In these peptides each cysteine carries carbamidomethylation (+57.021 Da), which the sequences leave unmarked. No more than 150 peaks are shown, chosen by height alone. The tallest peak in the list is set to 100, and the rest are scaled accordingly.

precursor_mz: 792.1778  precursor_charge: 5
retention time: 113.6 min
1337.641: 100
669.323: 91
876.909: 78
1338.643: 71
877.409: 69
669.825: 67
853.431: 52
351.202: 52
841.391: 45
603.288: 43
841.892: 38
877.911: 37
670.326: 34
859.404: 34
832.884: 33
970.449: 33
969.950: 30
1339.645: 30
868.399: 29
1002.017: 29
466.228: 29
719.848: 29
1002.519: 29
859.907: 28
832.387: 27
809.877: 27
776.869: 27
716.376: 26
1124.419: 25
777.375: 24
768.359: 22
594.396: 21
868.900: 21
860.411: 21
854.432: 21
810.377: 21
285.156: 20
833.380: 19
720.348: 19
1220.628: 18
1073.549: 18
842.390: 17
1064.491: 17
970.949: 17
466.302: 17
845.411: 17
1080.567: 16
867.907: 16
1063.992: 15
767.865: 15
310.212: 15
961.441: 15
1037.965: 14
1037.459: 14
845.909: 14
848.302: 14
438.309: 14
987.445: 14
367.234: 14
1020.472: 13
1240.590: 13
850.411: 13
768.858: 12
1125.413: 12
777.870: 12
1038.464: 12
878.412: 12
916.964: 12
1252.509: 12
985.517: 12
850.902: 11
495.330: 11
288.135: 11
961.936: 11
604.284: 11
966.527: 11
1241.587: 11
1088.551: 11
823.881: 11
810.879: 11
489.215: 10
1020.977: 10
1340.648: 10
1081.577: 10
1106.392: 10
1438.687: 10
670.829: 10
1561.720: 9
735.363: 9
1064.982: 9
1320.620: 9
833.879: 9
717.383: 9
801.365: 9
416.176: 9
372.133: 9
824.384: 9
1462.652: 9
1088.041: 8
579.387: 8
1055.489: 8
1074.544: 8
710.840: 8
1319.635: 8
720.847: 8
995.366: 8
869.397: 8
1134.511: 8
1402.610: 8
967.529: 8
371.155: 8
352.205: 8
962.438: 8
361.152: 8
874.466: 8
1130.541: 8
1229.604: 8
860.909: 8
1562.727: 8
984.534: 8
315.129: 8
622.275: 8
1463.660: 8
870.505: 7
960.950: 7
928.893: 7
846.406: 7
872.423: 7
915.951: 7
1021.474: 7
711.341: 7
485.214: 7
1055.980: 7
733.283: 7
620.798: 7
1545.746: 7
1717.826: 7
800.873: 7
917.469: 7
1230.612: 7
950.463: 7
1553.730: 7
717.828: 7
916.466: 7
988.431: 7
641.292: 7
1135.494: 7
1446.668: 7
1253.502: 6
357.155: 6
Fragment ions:
288.14 int(TW)
310.21 int(PIV)
315.13 int(AEN)
351.20 y3
352.21 y3 M+1
361.15 b4
367.23 int(PIVG)
372.13 int(PCN)
416.18 int(AENT)
438.31 int(KPIV)
466.23 y4
466.30 int(PIVGV)
485.21 int(PCNI)
489.22 b5
579.39 int(PIVGVI)
603.29 y5
620.80 y10²⁺
622.28 int(PCNIH)
669.32 y11²⁺
669.83 y11²⁺ M+1
670.33 y11²⁺ M+2
670.83 y11²⁺ M+3
710.84 y12-H2O²⁺
711.34 y12-H2O²⁺ M+1
716.38 y6
717.38 y6 M+1
719.85 y12²⁺
720.35 y12²⁺ M+1
720.85 y12²⁺ M+2
733.28 b7
735.36 int(PCNIHL)
767.87 y13-H2O²⁺
768.36 y13-NH3²⁺
768.86 y13-NH3²⁺ M+1
776.87 y13²⁺
777.38 y13²⁺ M+1
777.87 y13²⁺ M+2
800.87 b15-H2O²⁺
801.37 b15-NH3²⁺
809.88 b15²⁺
810.38 b15²⁺ M+1
810.88 b15²⁺ M+2
832.39 y14-H2O²⁺
832.88 y14-NH3²⁺
833.38 y14-NH3²⁺ M+1
833.88 y14-NH3²⁺ M+2
841.39 y14²⁺
841.89 y14²⁺ M+1
842.39 y14²⁺ M+2
848.30 b8
850.41 b16-H2O²⁺
850.90 b16-NH3²⁺
853.43 y7
854.43 y7 M+1
859.40 b16²⁺
859.91 b16²⁺ M+1
860.41 b16²⁺ M+2
860.91 b16²⁺ M+3
867.91 y15-H2O²⁺
868.40 y15-NH3²⁺
868.90 y15-NH3²⁺ M+1
869.40 y15-NH3²⁺ M+2
876.91 y15²⁺
877.41 y15²⁺ M+1
877.91 y15²⁺ M+2
878.41 y15²⁺ M+3
915.95 b17²⁺
950.46 b18-H2O²⁺
960.95 y16-H2O²⁺
961.44 y16-NH3²⁺
961.94 y16-NH3²⁺ M+1
962.44 y16-NH3²⁺ M+2
969.95 y16²⁺
970.45 y16²⁺ M+1
970.95 y16²⁺ M+2
1020.47 y17²⁺
1020.98 y17²⁺ M+1
1021.47 y17²⁺ M+2
1063.99 y18²⁺
1064.49 y18²⁺ M+1
1080.57 y9
1081.58 y9 M+1
1124.42 b10
1125.41 b10 M+1
1240.59 y10
1241.59 y10 M+1
1252.51 b11
1253.50 b11 M+1
1319.64 y11-H2O
1320.62 y11-NH3
1337.64 y11
1338.64 y11 M+1
1339.65 y11 M+2
1340.65 y11 M+3
1438.69 y12
1462.65 b13
1463.66 b13 M+1
1561.72 b14
1562.73 b14 M+1
Best match: ATGMQDEDFEKPIVGVISTWAENTPCNIHLHDFGK
Match confidence: 99%
Modified residues: only the fixed ones | Formula: C174H262N46O56S2 | Theoretical neutral mass: 3955.8509 Da | Backbone bonds with an ion: 25 of 34 | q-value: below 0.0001

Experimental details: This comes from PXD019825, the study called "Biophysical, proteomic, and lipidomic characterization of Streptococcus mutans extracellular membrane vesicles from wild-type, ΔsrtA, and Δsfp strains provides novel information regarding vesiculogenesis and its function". Biological source: Streptococcus mutans serotype C. Sample details: material: cytoplasmic membrane; medium: Terleckyj defined medium; genotype: wild type. Peptides were produced with trypsin as the protease. Measured on Q Exactive HF.